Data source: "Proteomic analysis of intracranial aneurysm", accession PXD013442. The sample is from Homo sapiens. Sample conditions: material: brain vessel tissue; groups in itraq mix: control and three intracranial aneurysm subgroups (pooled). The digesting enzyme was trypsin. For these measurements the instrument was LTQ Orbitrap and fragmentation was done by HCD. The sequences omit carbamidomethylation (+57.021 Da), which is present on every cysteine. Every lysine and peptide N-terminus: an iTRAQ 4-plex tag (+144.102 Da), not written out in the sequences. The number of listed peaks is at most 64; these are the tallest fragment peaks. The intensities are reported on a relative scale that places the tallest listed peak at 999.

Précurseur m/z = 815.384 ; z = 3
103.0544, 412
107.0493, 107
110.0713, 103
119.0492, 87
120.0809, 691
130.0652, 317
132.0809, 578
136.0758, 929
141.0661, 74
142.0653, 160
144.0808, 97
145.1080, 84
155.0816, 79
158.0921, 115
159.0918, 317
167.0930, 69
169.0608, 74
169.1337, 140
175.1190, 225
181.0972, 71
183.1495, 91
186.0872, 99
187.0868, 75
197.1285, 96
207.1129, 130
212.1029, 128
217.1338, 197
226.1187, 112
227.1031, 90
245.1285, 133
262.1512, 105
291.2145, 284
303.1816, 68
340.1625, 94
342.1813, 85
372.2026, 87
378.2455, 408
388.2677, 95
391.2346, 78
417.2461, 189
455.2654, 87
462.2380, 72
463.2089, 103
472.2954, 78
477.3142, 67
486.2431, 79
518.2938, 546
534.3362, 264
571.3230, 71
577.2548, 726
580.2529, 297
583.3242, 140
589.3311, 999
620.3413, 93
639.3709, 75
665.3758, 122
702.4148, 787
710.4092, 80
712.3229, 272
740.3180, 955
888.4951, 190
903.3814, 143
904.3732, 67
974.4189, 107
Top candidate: GTCNYYANAYSFWLATIER
How sure: 99%
Formula: C109[13C]3H158N27[15N]O32S; Bond coverage: 12 of 18; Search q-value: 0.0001; Observed mass: 2443.130 Da
Fragment assignments:
589.3311 → y5
740.3180 → b5
136.0758 → immonium Y
702.4148 → y6
577.2548 → b4
120.0809 → immonium F
518.2938 → y4
159.0918 → immonium W
712.3229 → a5
175.1190 → y1
888.4951 → y7
417.2461 → y3
903.3814 → b6
158.0921 → y1-NH3
974.4189 → b7
463.2089 → b3
186.0872 → internal-AN
145.1080 → intact tag
571.3230 → y5-H2O
303.1816 → b2